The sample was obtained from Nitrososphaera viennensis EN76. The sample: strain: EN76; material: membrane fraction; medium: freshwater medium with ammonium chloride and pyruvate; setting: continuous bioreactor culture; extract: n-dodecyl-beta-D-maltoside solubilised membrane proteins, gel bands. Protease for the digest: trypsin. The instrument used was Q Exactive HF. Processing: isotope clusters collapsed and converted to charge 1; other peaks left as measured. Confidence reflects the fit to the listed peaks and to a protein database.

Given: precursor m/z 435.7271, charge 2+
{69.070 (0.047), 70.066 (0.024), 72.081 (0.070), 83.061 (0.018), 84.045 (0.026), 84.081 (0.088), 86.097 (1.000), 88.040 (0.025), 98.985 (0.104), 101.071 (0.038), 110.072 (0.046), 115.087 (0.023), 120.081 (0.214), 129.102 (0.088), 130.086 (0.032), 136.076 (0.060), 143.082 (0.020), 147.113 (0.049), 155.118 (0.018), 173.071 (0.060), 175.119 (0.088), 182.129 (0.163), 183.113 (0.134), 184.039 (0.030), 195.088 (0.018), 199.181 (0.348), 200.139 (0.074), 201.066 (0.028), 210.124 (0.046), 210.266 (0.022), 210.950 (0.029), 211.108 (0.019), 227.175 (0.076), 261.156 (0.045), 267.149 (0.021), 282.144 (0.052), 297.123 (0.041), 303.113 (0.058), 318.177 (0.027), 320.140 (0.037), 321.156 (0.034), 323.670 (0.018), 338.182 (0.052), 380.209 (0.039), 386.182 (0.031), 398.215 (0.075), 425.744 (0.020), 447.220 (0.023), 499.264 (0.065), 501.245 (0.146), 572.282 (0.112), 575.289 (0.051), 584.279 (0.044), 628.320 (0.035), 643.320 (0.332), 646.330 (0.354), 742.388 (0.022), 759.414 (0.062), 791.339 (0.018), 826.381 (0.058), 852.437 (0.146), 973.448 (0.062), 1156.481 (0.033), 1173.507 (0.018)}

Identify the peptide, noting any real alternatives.
#1 QVAAYYR (99%)

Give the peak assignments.
imm V: 72.081
imm Q-NH3: 84.045
a1: 101.071
imm Y: 136.076
y1: 175.119
a2: 200.139
b2-H2O: 210.124
b2-NH3: 211.108
b3-NH3: 282.144
y2-NH3: 321.156
y2: 338.182
y3: 501.245
y4: 572.282
y5: 643.320
y6: 742.388

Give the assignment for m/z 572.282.
The annotation at m/z 572.282 is y4, which stands for the last 4 residues (AYYR), charge 1+.

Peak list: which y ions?
y1, y2, y3, y4, y5 and y6.

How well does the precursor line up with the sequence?
Theoretical m/z = 435.7271, thus error = +0.1 ppm.

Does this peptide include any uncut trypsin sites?
None present.